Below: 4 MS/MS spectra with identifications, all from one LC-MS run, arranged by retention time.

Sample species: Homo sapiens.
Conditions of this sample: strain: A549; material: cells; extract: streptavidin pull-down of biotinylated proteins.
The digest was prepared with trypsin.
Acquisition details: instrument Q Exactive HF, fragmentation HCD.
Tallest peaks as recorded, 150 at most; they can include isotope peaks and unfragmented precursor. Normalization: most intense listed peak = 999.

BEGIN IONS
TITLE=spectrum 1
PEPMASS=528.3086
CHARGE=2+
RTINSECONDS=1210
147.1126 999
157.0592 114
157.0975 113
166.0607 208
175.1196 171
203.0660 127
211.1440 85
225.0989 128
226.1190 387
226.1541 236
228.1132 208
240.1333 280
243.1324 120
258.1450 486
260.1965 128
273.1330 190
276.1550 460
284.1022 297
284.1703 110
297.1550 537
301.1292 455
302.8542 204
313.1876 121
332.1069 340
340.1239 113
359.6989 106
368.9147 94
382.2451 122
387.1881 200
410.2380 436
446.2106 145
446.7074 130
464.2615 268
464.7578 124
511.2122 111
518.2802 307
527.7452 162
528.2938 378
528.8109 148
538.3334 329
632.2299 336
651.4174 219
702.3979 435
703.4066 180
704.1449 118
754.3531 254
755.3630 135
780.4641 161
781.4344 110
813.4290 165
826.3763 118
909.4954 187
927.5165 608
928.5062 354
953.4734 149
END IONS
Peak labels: 147.11 -> y1+, 927.52 -> y8+, 297.16 -> internal-PQA, 258.15 -> y2-H2O+, 276.16 -> y2+, 410.24 -> internal-PQAI, 702.40 -> y6+, 226.12 -> internal-PQ, 538.33 -> b5+, 518.28 -> y4+, 464.26 -> y8++, 226.15 -> b2+, 651.42 -> b6+, 387.19 -> y3-H2O+, 909.50 -> b8+, 703.41 -> y6+ isotope, 813.43 -> y7-NH3+, 780.46 -> b7+, 313.19 -> internal-QAI, 243.13 -> internal-LE
Candidate sequences:
#1 KPQAILEEK [secure]

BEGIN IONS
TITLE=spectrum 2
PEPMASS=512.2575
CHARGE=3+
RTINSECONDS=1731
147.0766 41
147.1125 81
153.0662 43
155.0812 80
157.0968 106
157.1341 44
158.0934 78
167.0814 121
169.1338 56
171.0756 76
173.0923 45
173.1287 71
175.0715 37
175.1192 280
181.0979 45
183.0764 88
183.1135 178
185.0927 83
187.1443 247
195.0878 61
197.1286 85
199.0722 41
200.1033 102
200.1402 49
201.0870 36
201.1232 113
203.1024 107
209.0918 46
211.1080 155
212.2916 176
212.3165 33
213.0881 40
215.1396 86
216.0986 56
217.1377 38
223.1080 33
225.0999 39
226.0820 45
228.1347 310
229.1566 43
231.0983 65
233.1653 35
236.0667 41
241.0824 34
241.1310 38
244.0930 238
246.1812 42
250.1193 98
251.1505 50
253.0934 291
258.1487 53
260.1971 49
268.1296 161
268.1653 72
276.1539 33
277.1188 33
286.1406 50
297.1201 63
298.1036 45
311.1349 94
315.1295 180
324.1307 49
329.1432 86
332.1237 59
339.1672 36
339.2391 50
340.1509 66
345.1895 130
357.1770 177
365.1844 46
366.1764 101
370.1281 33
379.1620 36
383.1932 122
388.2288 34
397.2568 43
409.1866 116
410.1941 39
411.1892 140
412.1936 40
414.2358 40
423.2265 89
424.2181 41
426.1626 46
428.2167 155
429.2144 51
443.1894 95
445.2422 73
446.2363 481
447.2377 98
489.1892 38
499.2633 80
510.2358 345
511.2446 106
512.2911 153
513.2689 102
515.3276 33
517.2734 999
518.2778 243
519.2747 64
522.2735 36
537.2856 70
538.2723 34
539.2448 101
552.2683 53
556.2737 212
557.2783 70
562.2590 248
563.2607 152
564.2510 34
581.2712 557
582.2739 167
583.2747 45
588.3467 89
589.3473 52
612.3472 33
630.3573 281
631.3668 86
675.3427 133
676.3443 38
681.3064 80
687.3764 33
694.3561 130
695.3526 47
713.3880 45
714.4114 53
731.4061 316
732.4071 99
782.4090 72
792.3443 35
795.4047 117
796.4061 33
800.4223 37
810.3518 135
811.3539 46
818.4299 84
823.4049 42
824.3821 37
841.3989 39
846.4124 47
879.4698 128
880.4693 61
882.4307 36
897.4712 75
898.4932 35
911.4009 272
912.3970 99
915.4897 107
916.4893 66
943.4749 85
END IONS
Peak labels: 517.27 -> y5-CH4SO+, 581.27 -> y5+, 446.24 -> y4-CH4SO+, 510.24 -> y4+, 731.41 -> y7-CH4SO+, 228.13 -> b2+, 630.36 -> y6-CH4SO+, 175.12 -> y1+, 518.28 -> y5-CH4SO+ isotope, 556.27 -> b5+, 315.13 -> internal-NEA, 357.18 -> b3+, 582.27 -> y5+ isotope, 268.13 -> internal-PST-H2O, 211.11 -> b2-NH3+, 428.22 -> b4+, 411.19 -> b4-NH3+, 694.36 -> y6+, 345.19 -> y3-CH4SO+, 795.40 -> y7+, 409.19 -> y3+, 915.49 -> y9-CH4SO+, 539.24 -> b5-NH3+, 732.41 -> y7-CH4SO+ isotope, 447.24 -> y4-CH4SO+ isotope, 443.19 -> internal-NEAQ, 311.13 -> internal-EAQ-H2O, 329.14 -> internal-EAQ, 158.09 -> y1-NH3+, 557.28 -> b5+ isotope, 916.49 -> y9-CH4SO+ isotope, 340.15 -> b3-NH3+, 297.12 -> internal-NEA-H2O, 286.14 -> internal-PST, 200.14 -> a2+, 583.27 -> y5+ 2nd isotope, 153.07 -> y2-NH3++, 412.19 -> b4-NH3+ isotope, 410.19 -> y3+ isotope, 841.40 -> b8+, 824.38 -> b8-NH3+, 339.17 -> b3-H2O+, 882.43 -> y8+, 564.25 -> y5-NH3+, 796.41 -> y7+ isotope
Candidate sequences:
#1 LNEAQPSTIATSM[+15.9949]R [secure]

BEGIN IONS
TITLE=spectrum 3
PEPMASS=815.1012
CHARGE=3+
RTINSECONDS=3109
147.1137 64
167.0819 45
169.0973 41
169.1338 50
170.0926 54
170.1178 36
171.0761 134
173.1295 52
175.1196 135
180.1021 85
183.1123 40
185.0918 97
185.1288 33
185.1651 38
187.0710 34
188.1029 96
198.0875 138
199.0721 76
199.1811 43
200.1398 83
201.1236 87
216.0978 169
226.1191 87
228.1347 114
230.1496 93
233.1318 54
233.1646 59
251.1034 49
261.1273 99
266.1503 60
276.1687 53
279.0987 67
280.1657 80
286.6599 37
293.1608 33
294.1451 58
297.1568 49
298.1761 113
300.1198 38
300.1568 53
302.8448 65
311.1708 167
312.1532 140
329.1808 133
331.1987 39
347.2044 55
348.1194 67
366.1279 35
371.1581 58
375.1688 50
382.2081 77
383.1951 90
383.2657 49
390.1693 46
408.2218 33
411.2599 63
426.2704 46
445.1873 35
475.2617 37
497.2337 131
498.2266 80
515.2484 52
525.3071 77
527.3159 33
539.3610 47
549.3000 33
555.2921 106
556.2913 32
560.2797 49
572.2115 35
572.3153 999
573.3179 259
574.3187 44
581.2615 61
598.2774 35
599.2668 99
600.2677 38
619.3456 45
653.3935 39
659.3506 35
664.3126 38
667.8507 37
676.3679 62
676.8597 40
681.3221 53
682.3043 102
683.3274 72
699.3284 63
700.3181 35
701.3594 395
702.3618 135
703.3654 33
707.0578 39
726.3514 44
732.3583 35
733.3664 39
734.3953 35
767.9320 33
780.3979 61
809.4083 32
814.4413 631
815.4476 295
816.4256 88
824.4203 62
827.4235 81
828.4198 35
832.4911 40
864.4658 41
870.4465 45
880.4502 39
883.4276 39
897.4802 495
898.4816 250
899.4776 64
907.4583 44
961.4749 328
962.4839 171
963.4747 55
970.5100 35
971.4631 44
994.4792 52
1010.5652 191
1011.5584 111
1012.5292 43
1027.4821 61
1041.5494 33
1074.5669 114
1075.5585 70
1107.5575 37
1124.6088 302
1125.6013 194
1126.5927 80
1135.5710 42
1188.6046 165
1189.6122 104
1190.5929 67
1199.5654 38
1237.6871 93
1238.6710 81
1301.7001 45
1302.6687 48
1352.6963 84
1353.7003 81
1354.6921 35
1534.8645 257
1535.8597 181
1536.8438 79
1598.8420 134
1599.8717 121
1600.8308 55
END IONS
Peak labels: 572.32 -> y5+, 897.48 -> y8-CH4SO+, 701.36 -> y6+, 961.47 -> y8+, 1124.61 -> b11-H2O+, 573.32 -> y5+ isotope, 1534.86 -> y14-CH4SO+, 898.48 -> y8-CH4SO+ isotope, 1010.57 -> y9-CH4SO+, 1535.86 -> y14-CH4SO+ isotope, 962.48 -> y8+ isotope, 216.10 -> b2+, 311.17 -> b3-H2O+, 1188.60 -> y10+, 312.15 -> b3-NH3+, 198.09 -> b2-H2O+, 175.12 -> y1+, 702.36 -> y6+ isotope, 1598.84 -> y14+, 329.18 -> b3+, 497.23 -> b5-H2O+, 228.13 -> internal-IN, 1074.57 -> y9+, 298.18 -> internal-PSL, 555.29 -> y5-NH3+, 1189.61 -> y10+ isotope, 261.13 -> internal-IM[+15.9949], 599.27 -> b6-NH3+, 185.09 -> internal-PS, 188.10 -> a2+, 1237.69 -> b12-H2O+, 230.15 -> internal-TK, 383.20 -> b4-NH3+, 201.12 -> internal-SL, 226.12 -> internal-PQ, 1352.70 -> b13-NH3+, 200.14 -> internal-IN-CO, 827.42 -> b8-H2O+, 1238.67 -> b12-NH3+, 1353.70 -> b13-NH3+ isotope, 498.23 -> b5-NH3+, 280.17 -> internal-PSL-H2O, 525.31 -> internal-PSLIN, 382.21 -> b4-H2O+, 199.07 -> b2-NH3+, 899.48 -> y8-CH4SO+ 2nd isotope, 411.26 -> internal-PSLI, 699.33 -> b7-H2O+, 676.37 -> b13-H2O++, 347.20 -> y3+, 233.13 -> internal-IM[+15.9949]-CO, 300.16 -> internal-LAD, 276.17 -> y2+, 173.13 -> internal-SL-CO, 515.25 -> b5+, 375.17 -> internal-NIM[+15.9949], 297.16 -> internal-PQA, 426.27 -> internal-KPSL, 390.17 -> internal-M[+15.9949]IE, 619.35 -> b12-H2O++, 167.08 -> internal-PS-H2O, 1301.70 -> y11+, 574.32 -> y5+ 2nd isotope, 183.11 -> internal-SL-H2O, 676.86 -> b13-NH3++, 331.20 -> internal-TTK, 600.27 -> b6-NH3+ isotope, 475.26 -> y4+, 286.66 -> y5++, 828.42 -> b8-H2O+ isotope, 700.32 -> b7-NH3+, 598.28 -> b6-H2O+, 1354.69 -> b13-NH3+ 2nd isotope, 187.07 -> internal-AD, 185.13 -> internal-LA, 703.37 -> y6+ 2nd isotope, 556.29 -> y5-NH3+ isotope
Candidate sequences:
#1 QSLADTTKPSLINIM[+15.9949]IEPQATR [secure]

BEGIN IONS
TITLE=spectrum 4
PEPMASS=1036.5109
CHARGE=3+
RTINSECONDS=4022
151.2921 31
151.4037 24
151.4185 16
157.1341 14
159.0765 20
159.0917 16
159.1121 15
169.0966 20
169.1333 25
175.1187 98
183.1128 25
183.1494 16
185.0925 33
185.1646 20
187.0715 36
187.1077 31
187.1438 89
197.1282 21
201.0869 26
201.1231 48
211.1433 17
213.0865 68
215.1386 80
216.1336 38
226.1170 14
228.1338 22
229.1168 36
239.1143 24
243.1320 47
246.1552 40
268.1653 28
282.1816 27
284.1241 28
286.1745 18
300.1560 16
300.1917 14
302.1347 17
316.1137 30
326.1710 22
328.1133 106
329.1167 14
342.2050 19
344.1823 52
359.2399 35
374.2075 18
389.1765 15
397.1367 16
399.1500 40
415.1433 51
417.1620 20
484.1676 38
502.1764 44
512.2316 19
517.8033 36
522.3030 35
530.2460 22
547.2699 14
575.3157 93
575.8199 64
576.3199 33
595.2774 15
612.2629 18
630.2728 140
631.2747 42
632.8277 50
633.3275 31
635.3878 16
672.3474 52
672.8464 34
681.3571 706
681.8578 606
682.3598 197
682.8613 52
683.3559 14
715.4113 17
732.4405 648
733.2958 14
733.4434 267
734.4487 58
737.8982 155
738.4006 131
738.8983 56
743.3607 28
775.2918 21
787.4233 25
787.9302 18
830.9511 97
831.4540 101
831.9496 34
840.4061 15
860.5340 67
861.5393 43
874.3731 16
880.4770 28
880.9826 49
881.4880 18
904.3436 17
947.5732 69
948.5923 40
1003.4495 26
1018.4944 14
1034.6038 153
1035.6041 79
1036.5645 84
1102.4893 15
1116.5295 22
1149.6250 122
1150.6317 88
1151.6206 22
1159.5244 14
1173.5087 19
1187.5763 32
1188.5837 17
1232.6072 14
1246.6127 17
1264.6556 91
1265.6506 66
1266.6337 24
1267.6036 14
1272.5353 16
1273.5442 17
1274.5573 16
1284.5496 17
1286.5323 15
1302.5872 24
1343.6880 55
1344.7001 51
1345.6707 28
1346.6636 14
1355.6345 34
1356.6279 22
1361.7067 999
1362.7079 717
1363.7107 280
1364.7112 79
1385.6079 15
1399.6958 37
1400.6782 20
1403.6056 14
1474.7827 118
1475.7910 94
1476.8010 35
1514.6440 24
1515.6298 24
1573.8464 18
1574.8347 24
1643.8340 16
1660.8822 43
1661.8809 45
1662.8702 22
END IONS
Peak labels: 1361.71 -> y12+, 1362.71 -> y12+ isotope, 681.36 -> y12++, 732.44 -> y6+, 681.86 -> y12++ isotope, 1363.71 -> y12+ 2nd isotope, 733.44 -> y6+ isotope, 682.36 -> y12++ 2nd isotope, 737.90 -> y13++, 1034.60 -> y9+, 630.27 -> internal-PDDSSK, 738.40 -> y13++ isotope, 1149.63 -> y10+, 1474.78 -> y13+, 328.11 -> internal-PDD, 831.45 -> y15++ isotope, 175.12 -> y1+, 830.95 -> y15++, 1475.79 -> y13+ isotope, 575.32 -> y10++, 1264.66 -> y11+, 187.14 -> internal-TL-CO, 1150.63 -> y10+ isotope, 215.14 -> internal-TL, 1035.60 -> y9+ isotope, 1364.71 -> y12+ 3rd isotope, 947.57 -> y8+, 213.09 -> internal-PD, 860.53 -> y7+, 1265.65 -> y11+ isotope, 575.82 -> y10++ isotope, 734.45 -> y6+ 2nd isotope, 738.90 -> y13++ 2nd isotope, 1343.69 -> y12-H2O+, 672.35 -> y12-H2O++, 344.18 -> internal-ETL, 682.86 -> y12++ 3rd isotope, 415.14 -> internal-PDDS, 1344.70 -> y12-H2O+ isotope, 632.83 -> y11++, 880.98 -> y16++ isotope, 201.12 -> internal-ID-CO, 243.13 -> internal-LE, 1661.88 -> y15+ isotope, 502.18 -> internal-PDDSS, 1660.88 -> y15+, 861.54 -> y7+ isotope, 631.27 -> internal-PDDSSK isotope, 246.16 -> y2+, 216.13 -> internal-SK, 187.07 -> internal-DA, 517.80 -> y9++, 229.12 -> internal-ID, 359.24 -> y3+, 1476.80 -> y13+ 2nd isotope, 522.30 -> y4+, 831.95 -> y15++ 2nd isotope, 672.85 -> y12-H2O++ isotope, 185.09 -> internal-PD-CO, 576.32 -> y10++ 2nd isotope, 633.33 -> y11++ isotope, 187.11 -> internal-VS, 316.11 -> internal-DAE, 880.48 -> y16++, 284.12 -> internal-AET-H2O, 268.17 -> internal-VSV-H2O, 282.18 -> internal-SVI-H2O, 201.09 -> internal-AE, 326.17 -> internal-IPD, 1662.87 -> y15+ 2nd isotope, 197.13 -> internal-TL-H2O, 417.16 -> internal-DAET, 159.08 -> internal-DA-CO, 169.10 -> internal-VS-H2O, 342.21 -> internal-LEV, 286.17 -> internal-VSV, 881.49 -> y16++ 2nd isotope, 1573.85 -> y14+, 374.21 -> internal-PLY, 715.41 -> y6-NH3+, 211.14 -> internal-IP, 302.13 -> internal-AET, 300.16 -> internal-IDA, 183.15 -> internal-IP-CO, 635.39 -> y5+, 159.11 -> internal-VS-CO, 300.19 -> internal-SVI, 329.12 -> internal-PDD isotope
Candidate sequences:
#1 VCIDAETLEVGDCVSVIPDDSSKPLYLAR [secure]